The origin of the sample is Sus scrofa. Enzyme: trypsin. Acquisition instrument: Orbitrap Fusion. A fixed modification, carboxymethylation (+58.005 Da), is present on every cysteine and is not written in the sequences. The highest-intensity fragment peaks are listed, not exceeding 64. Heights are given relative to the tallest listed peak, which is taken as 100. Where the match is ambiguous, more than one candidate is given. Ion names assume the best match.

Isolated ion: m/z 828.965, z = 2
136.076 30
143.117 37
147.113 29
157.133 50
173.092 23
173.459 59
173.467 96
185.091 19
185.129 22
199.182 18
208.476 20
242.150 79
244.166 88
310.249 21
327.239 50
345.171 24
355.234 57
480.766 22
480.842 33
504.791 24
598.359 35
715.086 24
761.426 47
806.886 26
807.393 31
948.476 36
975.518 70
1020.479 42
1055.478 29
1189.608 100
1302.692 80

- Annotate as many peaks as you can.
  1189.608 (y11+) | 244.166 (y2+) | 1302.692 (y12+) | 242.150 (b3+) | 975.518 (y9+) | 355.234 (b4+) | 157.133 (a2+) | 327.239 (a4+) | 761.426 (y7+) | 598.359 (y6+) | 136.076 (imm(Y)) | 147.113 (y1+) | 185.129 (b2+) | 185.091 (int PS)

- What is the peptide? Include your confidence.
  AIGLLDVDVYGPSIPK, probability 0.99

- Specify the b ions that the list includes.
  b2, b3 and b4.

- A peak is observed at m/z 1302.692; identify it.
  Assignment for m/z 1302.692: y12+, i.e. the last 12 residues (LDVDVYGPSIPK), charge 1+.

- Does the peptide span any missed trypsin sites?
  Zero missed sites.